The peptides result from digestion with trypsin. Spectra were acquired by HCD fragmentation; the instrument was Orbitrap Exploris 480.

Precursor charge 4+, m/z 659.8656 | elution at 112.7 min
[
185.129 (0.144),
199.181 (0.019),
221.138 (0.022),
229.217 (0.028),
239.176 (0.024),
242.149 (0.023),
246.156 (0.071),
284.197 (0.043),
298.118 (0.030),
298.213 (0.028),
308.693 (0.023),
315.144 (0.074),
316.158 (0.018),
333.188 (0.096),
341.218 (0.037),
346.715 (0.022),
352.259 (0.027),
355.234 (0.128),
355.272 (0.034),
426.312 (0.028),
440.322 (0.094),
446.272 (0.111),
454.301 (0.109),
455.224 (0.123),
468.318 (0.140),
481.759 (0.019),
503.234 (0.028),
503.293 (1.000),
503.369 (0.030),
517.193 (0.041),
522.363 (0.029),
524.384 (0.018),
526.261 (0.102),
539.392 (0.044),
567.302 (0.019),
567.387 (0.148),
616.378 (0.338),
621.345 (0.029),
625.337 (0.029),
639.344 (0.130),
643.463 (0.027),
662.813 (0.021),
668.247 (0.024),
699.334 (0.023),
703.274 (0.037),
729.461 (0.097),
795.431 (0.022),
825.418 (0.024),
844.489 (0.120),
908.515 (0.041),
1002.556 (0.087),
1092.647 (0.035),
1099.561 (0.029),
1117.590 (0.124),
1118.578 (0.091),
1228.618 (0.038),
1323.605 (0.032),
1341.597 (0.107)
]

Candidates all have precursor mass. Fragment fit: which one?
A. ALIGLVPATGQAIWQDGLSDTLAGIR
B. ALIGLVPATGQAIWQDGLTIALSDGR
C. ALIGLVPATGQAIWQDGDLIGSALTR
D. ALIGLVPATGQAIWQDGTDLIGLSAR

Answer: D (ALIGLVPATGQAIWQDGTDLIGLSAR). Totals of matched b and y ions: 8 for A, 8 for B, 8 for C and 16 for D.

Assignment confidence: 99%
Peak annotations:
- 503.293: y5
- 616.378: y6
- 567.387: b6
- 185.129: b2
- 468.318: b5
- 355.234: b4
- 1117.590: y11
- 455.224: int(PATGQ)
- 844.489: y8
- 446.272: y4
- 526.261: int(PATGQA)
- 729.461: y7
- 333.188: y3
- 440.322: a5
- 1002.556: y10
- 315.144: int(WQ)
- 246.156: y2
- 539.392: a6
- 284.197: int(LIG)
- 1228.618: y12-NH3
- 1092.647: b12
- 298.213: b3
- 308.693: y6++
- 316.158: y3-NH3